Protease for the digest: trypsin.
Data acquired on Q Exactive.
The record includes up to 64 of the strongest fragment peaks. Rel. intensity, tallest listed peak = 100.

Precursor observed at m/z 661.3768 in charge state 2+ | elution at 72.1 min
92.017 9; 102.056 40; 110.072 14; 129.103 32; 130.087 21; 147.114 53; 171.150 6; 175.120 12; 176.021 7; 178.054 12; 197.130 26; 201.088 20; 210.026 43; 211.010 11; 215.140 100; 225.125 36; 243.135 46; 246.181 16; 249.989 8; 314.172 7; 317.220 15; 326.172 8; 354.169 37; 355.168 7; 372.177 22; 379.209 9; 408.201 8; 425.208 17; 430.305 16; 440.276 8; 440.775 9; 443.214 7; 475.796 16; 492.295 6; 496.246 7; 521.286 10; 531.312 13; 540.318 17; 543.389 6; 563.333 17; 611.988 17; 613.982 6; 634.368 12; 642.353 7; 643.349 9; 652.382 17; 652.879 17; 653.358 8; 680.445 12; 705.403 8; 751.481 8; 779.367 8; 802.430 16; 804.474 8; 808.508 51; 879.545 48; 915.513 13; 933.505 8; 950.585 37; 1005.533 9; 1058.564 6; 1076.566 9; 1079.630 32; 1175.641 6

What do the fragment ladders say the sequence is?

The precursor m/z of 661.3768 at charge 2+ translates to a neutral mass of 1320.739 Da.

For the y series, read from the C-terminus and start from water plus a proton (19.018):
y1 147.114: +128.096 = K
y2 246.181: +99.067 = V
y3 317.220: +71.039 = A
y4 430.305: +113.085 = L/I
y5 543.389: +113.084 = L/I
y6 680.445: +137.056 = H
y7 751.481: +71.036 = A
y8 808.508: +57.027 = G
y9 879.545: +71.037 = A
y10 950.585: +71.040 = A
y11 1079.630: +129.045 = E
MH+ - last y ion: 242.12 = perhaps E + L/I, or N + Q (order unknown)

Start at 1.007 (a proton) and follow the b series from the N-terminus:
b2 243.135: +242.128 = perhaps E + L/I, or K + N (order unknown)
b3 372.177: +129.042 = E
b4 443.214: +71.037 = A
b ion 779.367: +336.153 = an unresolved gap
b ion 1005.533: +226.166 = maybe L/I + L/I
b ion 1076.566: +71.033 = A
b ion 1175.641: +99.075 = V
From the end of the b ladder to the whole peptide (MH+, less water): 128.09 = K

Together the steps give {242.128}EAAGAHLLAVK, with each open stretch written as its mass. Mass does not tell L from I, so L stands for either.

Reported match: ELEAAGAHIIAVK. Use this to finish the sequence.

242.128: EL, 242.127 by calculation
The whole peptide comes to 1320.740 Da, against 1320.739 measured.

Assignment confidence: high, 99%
Fragment annotation: 215.140 is a2+, 147.114 is y1+, 808.508 is y8+, 879.545 is y9+, 243.135 is b2+, 102.056 is a1+, 950.585 is y10+, 354.169 is b3-H2O+, 225.125 is b2-H2O+, 1079.630 is y11+, 129.103 is y1-H2O+, 372.177 is b3+, 130.087 is y1-NH3+, 201.088 is int. EA, 540.318 is y11++, 652.879 is parent-H2O++ M+1, 425.208 is b4-H2O+, 652.382 is parent-H2O++, 246.181 is y2+, 475.796 is y10++, 430.305 is y4+, 317.220 is y3+, 110.072 is H immonium, 531.312 is y11-H2O++, 680.445 is y6+, 1076.566 is b11+, 440.775 is y9++ M+1, 379.209 is int. GAHI, 1005.533 is b10+, 440.276 is y9++, 751.481 is y7+, 779.367 is b8+, 443.214 is b4+, 314.172 is int. LEA, 496.246 is b5-H2O+, 543.389 is y5+, 1175.641 is b12+, 1058.564 is b11-H2O+